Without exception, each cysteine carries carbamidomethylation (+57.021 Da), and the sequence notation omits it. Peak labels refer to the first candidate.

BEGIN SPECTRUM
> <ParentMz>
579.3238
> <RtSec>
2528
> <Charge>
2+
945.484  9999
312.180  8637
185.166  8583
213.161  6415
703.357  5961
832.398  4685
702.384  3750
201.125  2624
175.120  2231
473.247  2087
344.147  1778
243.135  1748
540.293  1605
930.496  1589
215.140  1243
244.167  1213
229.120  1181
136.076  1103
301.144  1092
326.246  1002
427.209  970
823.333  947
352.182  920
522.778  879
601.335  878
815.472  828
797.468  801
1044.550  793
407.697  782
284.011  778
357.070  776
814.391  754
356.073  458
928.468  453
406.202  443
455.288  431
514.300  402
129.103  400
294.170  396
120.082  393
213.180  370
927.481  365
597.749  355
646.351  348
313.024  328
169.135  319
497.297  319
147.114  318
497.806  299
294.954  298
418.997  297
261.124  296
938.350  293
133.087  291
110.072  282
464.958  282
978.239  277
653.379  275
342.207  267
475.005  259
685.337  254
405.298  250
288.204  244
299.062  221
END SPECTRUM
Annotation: 945.484 = y7 | 312.180 = y2 | 185.166 = a2 | 213.161 = b2 | 703.357 = y5 | 832.398 = y6 | 201.125 = internal-LD-CO | 175.120 = y1 | 473.247 = y7^2 | 243.135 = internal-LE | 540.293 = y4 | 215.140 = internal-LE-CO | 229.120 = internal-LD | 136.076 = Y immonium | 326.246 = b3 | 427.209 = y3 | 352.182 = y5^2 | 522.778 = y8^2 | 1044.550 = y8 | 407.697 = y6-H2O^2 | 814.391 = y6-H2O | 406.202 = internal-LEY | 455.288 = b4 | 294.170 = y2-H2O | 927.481 = y7-H2O | 110.072 = H immonium | 342.207 = internal-VLE
Putative peptide: IVLEYLDHR (99%)
Modified residues: none | Theoretical neutral mass: 1156.6241 Da | Bonds covered: 8 of 8 | Taxon: Homo sapiens | Neutral mass: 1156.633 Da | Order taken from the database: none

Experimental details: This one is from Homo sapiens. The protein sample was treated with trypsin for digestion. Tandem mass spectra were obtained by HCD.